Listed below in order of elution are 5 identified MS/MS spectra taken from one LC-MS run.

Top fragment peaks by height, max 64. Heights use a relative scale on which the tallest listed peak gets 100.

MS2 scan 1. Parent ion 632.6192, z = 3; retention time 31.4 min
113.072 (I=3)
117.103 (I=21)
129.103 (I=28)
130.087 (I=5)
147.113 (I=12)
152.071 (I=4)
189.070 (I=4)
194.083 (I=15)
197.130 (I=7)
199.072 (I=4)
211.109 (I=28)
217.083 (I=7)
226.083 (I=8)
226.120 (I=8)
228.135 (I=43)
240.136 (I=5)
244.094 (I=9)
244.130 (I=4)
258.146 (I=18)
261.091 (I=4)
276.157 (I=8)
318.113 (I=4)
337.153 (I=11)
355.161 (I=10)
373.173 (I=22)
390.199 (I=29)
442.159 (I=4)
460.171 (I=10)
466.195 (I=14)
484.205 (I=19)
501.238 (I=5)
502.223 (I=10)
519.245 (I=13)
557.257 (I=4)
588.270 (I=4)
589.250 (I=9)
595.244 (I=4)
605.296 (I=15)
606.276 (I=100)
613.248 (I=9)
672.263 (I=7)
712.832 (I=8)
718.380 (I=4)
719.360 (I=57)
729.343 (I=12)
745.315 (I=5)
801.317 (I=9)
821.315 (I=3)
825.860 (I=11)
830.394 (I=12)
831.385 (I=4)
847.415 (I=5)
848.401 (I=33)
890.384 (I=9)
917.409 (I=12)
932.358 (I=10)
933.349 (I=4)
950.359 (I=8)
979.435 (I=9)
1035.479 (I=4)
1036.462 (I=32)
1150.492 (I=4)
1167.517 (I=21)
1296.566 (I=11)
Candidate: VQEDKEMGMEISENQ(deam)K (98%)
Fragment ions:
113.072 (I=3) [?]
117.103 (I=21) [?]
129.103 (I=28) [y1-H2O]
130.087 (I=5) [y1-NH3]
147.113 (I=12) [y1]
152.071 (I=4) [?]
189.070 (I=4) [MG internal]
194.083 (I=15) [?]
197.130 (I=7) [?]
199.072 (I=4) [SE-H2O internal]
211.109 (I=28) [b2-NH3]
217.083 (I=7) [SE internal]
226.083 (I=8) [EN-H2O internal]
226.120 (I=8) [?]
228.135 (I=43) [b2]
240.136 (I=5) [?]
244.094 (I=9) [EN internal]
244.130 (I=4) [DK internal]
258.146 (I=18) [y2-H2O]
261.091 (I=4) [EM internal]
276.157 (I=8) [y2]
318.113 (I=4) [EMG internal]
337.153 (I=11) [?]
355.161 (I=10) [?]
373.173 (I=22) [y3-NH3]
390.199 (I=29) [y3]
442.159 (I=4) [?]
460.171 (I=10) [SENQ(deam) internal]
466.195 (I=14) [?]
484.205 (I=19) [?]
501.238 (I=5) [y4-H2O]
502.223 (I=10) [y4-NH3]
519.245 (I=13) [y4]
557.257 (I=4) [?]
588.270 (I=4) [y5-H2O]
589.250 (I=9) [b10++]
595.244 (I=4) [?]
605.296 (I=15) [?]
606.276 (I=100) [y5]
613.248 (I=9) [?]
672.263 (I=7) [?]
712.832 (I=8) [y12++]
718.380 (I=4) [?]
719.360 (I=57) [y6]
729.343 (I=12) [b6]
745.315 (I=5) [b13-NH3++]
801.317 (I=9) [?]
821.315 (I=3) [?]
825.860 (I=11) [y14-H2O++]
830.394 (I=12) [y7-H2O]
831.385 (I=4) [y7-NH3]
847.415 (I=5) [?]
848.401 (I=33) [y7]
890.384 (I=9) [y15-NH3++]
917.409 (I=12) [b8]
932.358 (I=10) [?]
933.349 (I=4) [?]
950.359 (I=8) [?]
979.435 (I=9) [y8]
1035.479 (I=4) [?]
1036.462 (I=32) [y9]
1150.492 (I=4) [y10-NH3]
1167.517 (I=21) [y10]
1296.566 (I=11) [y11]

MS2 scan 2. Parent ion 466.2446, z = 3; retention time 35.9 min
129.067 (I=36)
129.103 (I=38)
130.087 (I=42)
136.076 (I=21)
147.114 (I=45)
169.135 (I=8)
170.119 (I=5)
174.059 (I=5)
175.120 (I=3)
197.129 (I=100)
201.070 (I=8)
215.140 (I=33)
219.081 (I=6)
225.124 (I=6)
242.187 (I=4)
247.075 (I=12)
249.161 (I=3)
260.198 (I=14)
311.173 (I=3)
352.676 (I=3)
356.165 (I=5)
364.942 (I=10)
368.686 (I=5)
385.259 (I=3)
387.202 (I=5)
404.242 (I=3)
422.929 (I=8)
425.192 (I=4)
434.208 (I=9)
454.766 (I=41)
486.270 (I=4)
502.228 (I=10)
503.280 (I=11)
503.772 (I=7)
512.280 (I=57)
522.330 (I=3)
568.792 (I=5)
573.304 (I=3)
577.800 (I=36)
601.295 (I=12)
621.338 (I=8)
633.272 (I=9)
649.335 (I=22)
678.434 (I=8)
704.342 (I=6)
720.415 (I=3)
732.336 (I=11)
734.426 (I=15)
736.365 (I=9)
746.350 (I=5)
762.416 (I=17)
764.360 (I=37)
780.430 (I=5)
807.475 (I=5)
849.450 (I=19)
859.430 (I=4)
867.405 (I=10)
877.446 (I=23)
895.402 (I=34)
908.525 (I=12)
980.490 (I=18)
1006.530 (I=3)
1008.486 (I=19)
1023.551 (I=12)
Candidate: EIMDTERVYIK (99%)
Fragment ions:
129.067 (I=36) [?]
129.103 (I=38) [y1-H2O]
130.087 (I=42) [y1-NH3]
136.076 (I=21) [immonium Y]
147.114 (I=45) [y1]
169.135 (I=8) [?]
170.119 (I=5) [?]
174.059 (I=5) [?]
175.120 (I=3) [?]
197.129 (I=100) [?]
201.070 (I=8) [?]
215.140 (I=33) [a2]
219.081 (I=6) [?]
225.124 (I=6) [b2-H2O]
242.187 (I=4) [y2-H2O]
247.075 (I=12) [?]
249.161 (I=3) [?]
260.198 (I=14) [y2]
311.173 (I=3) [?]
352.676 (I=3) [?]
356.165 (I=5) [b3-H2O]
364.942 (I=10) [?]
368.686 (I=5) [?]
385.259 (I=3) [?]
387.202 (I=5) [TER internal]
404.242 (I=3) [y6++]
422.929 (I=8) [?]
425.192 (I=4) [?]
434.208 (I=9) [?]
454.766 (I=41) [y7++]
486.270 (I=4) [TERV internal]
502.228 (I=10) [DTER internal]
503.280 (I=11) [?]
503.772 (I=7) [?]
512.280 (I=57) [y8++]
522.330 (I=3) [y4]
568.792 (I=5) [y9-H2O++]
573.304 (I=3) [?]
577.800 (I=36) [y9++]
601.295 (I=12) [?]
621.338 (I=8) [?]
633.272 (I=9) [?]
649.335 (I=22) [?]
678.434 (I=8) [y5]
704.342 (I=6) [?]
720.415 (I=3) [?]
732.336 (I=11) [?]
734.426 (I=15) [?]
736.365 (I=9) [?]
746.350 (I=5) [?]
762.416 (I=17) [?]
764.360 (I=37) [?]
780.430 (I=5) [?]
807.475 (I=5) [y6]
849.450 (I=19) [?]
859.430 (I=4) [?]
867.405 (I=10) [?]
877.446 (I=23) [?]
895.402 (I=34) [?]
908.525 (I=12) [y7]
980.490 (I=18) [?]
1006.530 (I=3) [y8-NH3]
1008.486 (I=19) [?]
1023.551 (I=12) [y8]

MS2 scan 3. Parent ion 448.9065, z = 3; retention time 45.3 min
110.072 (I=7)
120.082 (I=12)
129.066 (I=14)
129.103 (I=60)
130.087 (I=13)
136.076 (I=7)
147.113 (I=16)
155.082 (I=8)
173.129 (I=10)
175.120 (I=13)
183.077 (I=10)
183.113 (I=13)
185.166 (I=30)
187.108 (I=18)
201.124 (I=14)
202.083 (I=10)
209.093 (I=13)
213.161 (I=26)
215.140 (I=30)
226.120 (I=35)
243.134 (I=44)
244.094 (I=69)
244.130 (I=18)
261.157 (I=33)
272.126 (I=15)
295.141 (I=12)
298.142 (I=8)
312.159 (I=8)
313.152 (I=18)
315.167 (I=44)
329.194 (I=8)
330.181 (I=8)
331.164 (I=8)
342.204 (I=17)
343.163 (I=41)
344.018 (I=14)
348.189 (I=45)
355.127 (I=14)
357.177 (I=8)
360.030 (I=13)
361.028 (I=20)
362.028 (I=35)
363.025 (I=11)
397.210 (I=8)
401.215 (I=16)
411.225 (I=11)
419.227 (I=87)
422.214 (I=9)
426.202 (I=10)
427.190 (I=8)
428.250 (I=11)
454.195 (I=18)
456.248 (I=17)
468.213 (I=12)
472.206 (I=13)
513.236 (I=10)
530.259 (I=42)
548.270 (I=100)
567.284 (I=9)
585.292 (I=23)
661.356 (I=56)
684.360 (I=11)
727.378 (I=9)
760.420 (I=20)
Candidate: AGDVIQ(deam)VLEASNK (99%)
Fragment ions:
110.072 (I=7) [?]
120.082 (I=12) [?]
129.066 (I=14) [b2]
129.103 (I=60) [y1-H2O]
130.087 (I=13) [y1-NH3]
136.076 (I=7) [?]
147.113 (I=16) [y1]
155.082 (I=8) [?]
173.129 (I=10) [?]
175.120 (I=13) [?]
183.077 (I=10) [?]
183.113 (I=13) [?]
185.166 (I=30) [VI-CO internal]
187.108 (I=18) [?]
201.124 (I=14) [?]
202.083 (I=10) [SN internal]
209.093 (I=13) [?]
213.161 (I=26) [VI internal]
215.140 (I=30) [IQ(deam)-CO internal]
226.120 (I=35) [?]
243.134 (I=44) [IQ(deam) internal]
244.094 (I=69) [b3]
244.130 (I=18) [y2-NH3]
261.157 (I=33) [y2]
272.126 (I=15) [GDV internal]
295.141 (I=12) [?]
298.142 (I=8) [?]
312.159 (I=8) [?]
313.152 (I=18) [?]
315.167 (I=44) [a4]
329.194 (I=8) [?]
330.181 (I=8) [y3-H2O]
331.164 (I=8) [y3-NH3]
342.204 (I=17) [VIQ(deam) internal]
343.163 (I=41) [b4]
344.018 (I=14) [?]
348.189 (I=45) [y3]
355.127 (I=14) [?]
357.177 (I=8) [?]
360.030 (I=13) [?]
361.028 (I=20) [?]
362.028 (I=35) [?]
363.025 (I=11) [?]
397.210 (I=8) [?]
401.215 (I=16) [y4-H2O]
411.225 (I=11) [?]
419.227 (I=87) [y4]
422.214 (I=9) [?]
426.202 (I=10) [?]
427.190 (I=8) [?]
428.250 (I=11) [a5]
454.195 (I=18) [?]
456.248 (I=17) [b5]
468.213 (I=12) [?]
472.206 (I=13) [?]
513.236 (I=10) [?]
530.259 (I=42) [y5-H2O]
548.270 (I=100) [y5]
567.284 (I=9) [b6-H2O]
585.292 (I=23) [b6]
661.356 (I=56) [y6]
684.360 (I=11) [b7]
727.378 (I=9) [?]
760.420 (I=20) [y7]

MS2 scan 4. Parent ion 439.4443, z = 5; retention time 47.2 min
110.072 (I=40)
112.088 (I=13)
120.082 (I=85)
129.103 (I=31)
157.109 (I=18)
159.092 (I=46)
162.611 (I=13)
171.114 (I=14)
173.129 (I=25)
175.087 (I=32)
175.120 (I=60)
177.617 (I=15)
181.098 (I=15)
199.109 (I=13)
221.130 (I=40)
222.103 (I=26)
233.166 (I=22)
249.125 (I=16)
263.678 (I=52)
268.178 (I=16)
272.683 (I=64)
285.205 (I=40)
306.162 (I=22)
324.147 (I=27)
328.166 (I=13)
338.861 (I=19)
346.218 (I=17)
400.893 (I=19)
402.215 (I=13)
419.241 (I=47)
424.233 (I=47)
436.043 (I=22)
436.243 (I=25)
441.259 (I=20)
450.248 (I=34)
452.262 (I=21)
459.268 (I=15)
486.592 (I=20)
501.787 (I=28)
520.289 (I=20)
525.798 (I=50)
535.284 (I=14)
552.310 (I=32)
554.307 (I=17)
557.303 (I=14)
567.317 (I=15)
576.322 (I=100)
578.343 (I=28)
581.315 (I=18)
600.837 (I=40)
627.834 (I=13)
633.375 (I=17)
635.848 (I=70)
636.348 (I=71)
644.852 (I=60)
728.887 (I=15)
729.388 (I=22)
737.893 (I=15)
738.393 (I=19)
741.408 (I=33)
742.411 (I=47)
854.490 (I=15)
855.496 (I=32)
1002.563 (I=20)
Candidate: RKSSLFWHTFNRLTPFR (99%)
Fragment ions:
110.072 (I=40) [immonium H]
112.088 (I=13) [immonium R-NH3]
120.082 (I=85) [immonium F]
129.103 (I=31) [?]
157.109 (I=18) [y1-H2O]
159.092 (I=46) [immonium W]
162.611 (I=13) [?]
171.114 (I=14) [TP-CO internal]
173.129 (I=25) [?]
175.087 (I=32) [?]
175.120 (I=60) [y1]
177.617 (I=15) [b3-H2O++]
181.098 (I=15) [TP-H2O internal]
199.109 (I=13) [TP internal]
221.130 (I=40) [TF-CO internal]
222.103 (I=26) [?]
233.166 (I=22) [?]
249.125 (I=16) [TF internal]
263.678 (I=52) [?]
268.178 (I=16) [b2-NH3]
272.683 (I=64) [?]
285.205 (I=40) [b2]
306.162 (I=22) [?]
324.147 (I=27) [WH internal]
328.166 (I=13) [?]
338.861 (I=19) [?]
346.218 (I=17) [?]
400.893 (I=19) [?]
402.215 (I=13) [y3-NH3]
419.241 (I=47) [y3]
424.233 (I=47) [?]
436.043 (I=22) [parent-NH3^5]
436.243 (I=25) [parent-NH3^5 M+1]
441.259 (I=20) [b4-H2O]
450.248 (I=34) [?]
452.262 (I=21) [y7++]
459.268 (I=15) [b4]
486.592 (I=20) [?]
501.787 (I=28) [?]
520.289 (I=20) [y4]
525.798 (I=50) [y8++]
535.284 (I=14) [?]
552.310 (I=32) [?]
554.307 (I=17) [?]
557.303 (I=14) [?]
567.317 (I=15) [y9-H2O++]
576.322 (I=100) [y9++]
578.343 (I=28) [?]
581.315 (I=18) [?]
600.837 (I=40) [?]
627.834 (I=13) [?]
633.375 (I=17) [y5]
635.848 (I=70) [y10-H2O++]
636.348 (I=71) [y10-H2O++ M+1]
644.852 (I=60) [y10++]
728.887 (I=15) [y11-H2O++]
729.388 (I=22) [y11-H2O++ M+1]
737.893 (I=15) [y11++]
738.393 (I=19) [y11++ M+1]
741.408 (I=33) [?]
742.411 (I=47) [?]
854.490 (I=15) [?]
855.496 (I=32) [?]
1002.563 (I=20) [?]

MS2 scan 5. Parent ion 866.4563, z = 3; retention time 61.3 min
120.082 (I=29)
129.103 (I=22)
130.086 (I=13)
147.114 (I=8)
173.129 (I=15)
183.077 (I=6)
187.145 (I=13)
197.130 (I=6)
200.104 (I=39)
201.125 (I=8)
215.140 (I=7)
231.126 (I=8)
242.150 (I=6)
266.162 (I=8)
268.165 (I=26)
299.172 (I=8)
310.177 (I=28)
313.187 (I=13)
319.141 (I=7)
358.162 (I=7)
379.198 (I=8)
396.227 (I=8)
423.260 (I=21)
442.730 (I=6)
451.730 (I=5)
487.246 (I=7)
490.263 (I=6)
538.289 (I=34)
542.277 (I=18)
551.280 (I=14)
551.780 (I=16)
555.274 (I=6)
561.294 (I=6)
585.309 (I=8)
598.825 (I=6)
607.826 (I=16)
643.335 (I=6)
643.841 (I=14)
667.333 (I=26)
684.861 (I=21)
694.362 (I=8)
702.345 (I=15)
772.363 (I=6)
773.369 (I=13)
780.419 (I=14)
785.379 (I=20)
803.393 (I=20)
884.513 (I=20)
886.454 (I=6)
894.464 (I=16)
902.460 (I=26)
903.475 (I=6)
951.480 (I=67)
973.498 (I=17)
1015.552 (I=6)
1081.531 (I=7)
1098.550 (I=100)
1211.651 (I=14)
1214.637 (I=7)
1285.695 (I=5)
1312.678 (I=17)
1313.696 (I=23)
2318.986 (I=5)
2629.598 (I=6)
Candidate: KHTGMFTVAQLATIFGNIEDIYK (99%)
Fragment ions:
120.082 (I=29) [immonium F]
129.103 (I=22) [y1-H2O]
130.086 (I=13) [y1-NH3]
147.114 (I=8) [y1]
173.129 (I=15) [TV-CO internal]
183.077 (I=6) [?]
187.145 (I=13) [TI-CO internal]
197.130 (I=6) [TI-H2O internal]
200.104 (I=39) [AQ internal]
201.125 (I=8) [TV internal]
215.140 (I=7) [TI internal]
231.126 (I=8) [?]
242.150 (I=6) [QL internal]
266.162 (I=8) [b2]
268.165 (I=26) [?]
299.172 (I=8) [VAQ internal]
310.177 (I=28) [y2]
313.187 (I=13) [AQL internal]
319.141 (I=7) [FGN internal]
358.162 (I=7) [IED internal]
379.198 (I=8) [?]
396.227 (I=8) [?]
423.260 (I=21) [y3]
442.730 (I=6) [b8-H2O++]
451.730 (I=5) [b8++]
487.246 (I=7) [b9++]
490.263 (I=6) [?]
538.289 (I=34) [y4]
542.277 (I=18) [b10-H2O++]
551.280 (I=14) [b10++]
551.780 (I=16) [b10++ M+1]
555.274 (I=6) [b5]
561.294 (I=6) [?]
585.309 (I=8) [?]
598.825 (I=6) [b11-H2O++]
607.826 (I=16) [b11++]
643.335 (I=6) [b12++]
643.841 (I=14) [?]
667.333 (I=26) [y5]
684.861 (I=21) [b13-H2O++]
694.362 (I=8) [?]
702.345 (I=15) [b6]
772.363 (I=6) [?]
773.369 (I=13) [?]
780.419 (I=14) [y6]
785.379 (I=20) [b7-H2O]
803.393 (I=20) [b7]
884.513 (I=20) [?]
886.454 (I=6) [?]
894.464 (I=16) [y7]
902.460 (I=26) [b8]
903.475 (I=6) [?]
951.480 (I=67) [y8]
973.498 (I=17) [b9]
1015.552 (I=6) [?]
1081.531 (I=7) [y9-NH3]
1098.550 (I=100) [y9]
1211.651 (I=14) [y10]
1214.637 (I=7) [b11]
1285.695 (I=5) [b12]
1312.678 (I=17) [y11]
1313.696 (I=23) [?]
2318.986 (I=5) [?]
2629.598 (I=6) [?]

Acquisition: The sample analysed here came from Homo sapiens. Digestion of the proteins employed trypsin. How were the ions fragmented? By HCD.